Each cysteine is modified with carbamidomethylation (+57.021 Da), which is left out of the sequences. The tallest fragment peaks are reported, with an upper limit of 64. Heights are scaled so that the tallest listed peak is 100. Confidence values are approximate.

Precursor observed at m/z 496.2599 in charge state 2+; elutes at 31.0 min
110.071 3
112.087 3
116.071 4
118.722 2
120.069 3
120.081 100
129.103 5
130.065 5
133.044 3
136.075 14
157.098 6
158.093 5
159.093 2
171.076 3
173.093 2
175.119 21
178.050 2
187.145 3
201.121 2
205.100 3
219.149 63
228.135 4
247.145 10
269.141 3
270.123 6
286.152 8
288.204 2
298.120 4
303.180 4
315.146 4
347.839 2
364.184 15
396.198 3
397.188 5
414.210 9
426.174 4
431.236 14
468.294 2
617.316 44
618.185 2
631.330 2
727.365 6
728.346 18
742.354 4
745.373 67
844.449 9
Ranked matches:
#1 FVQWQQR, probability 0.99
Elemental formula: C46H66N14O11; Theoretical neutral mass: 990.5035 Da; Precursor mass error: +1.7 ppm; Cleavages seen: 6 of 6; Measured neutral mass: 990.505 Da
Marked peaks: 175.119 [y1]; 303.180 [y2]; 431.236 [y3]; 617.316 [y4]; 745.373 [y5]; 844.449 [y6]; 247.145 [b2]; 158.093 [y1-NH3]; 286.152 [y2-NH3]; 414.210 [y3-NH3]; 728.346 [y5-NH3]; 219.149 [a2]; 228.135 [internal VQ]; 315.146 [internal QW]; 112.087 [Imm-R-NH3]; 120.081 [Imm-F]; 159.093 [Imm-W]

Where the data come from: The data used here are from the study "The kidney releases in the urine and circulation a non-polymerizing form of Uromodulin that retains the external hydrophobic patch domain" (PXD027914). Sample: Homo sapiens. Conditions of this sample: material: urine; method: Orbitrap Exploris 480, FAIMS 3 compensation voltages, 180 min gradient. The digestion used trypsin. Fragmentation technique: HCD.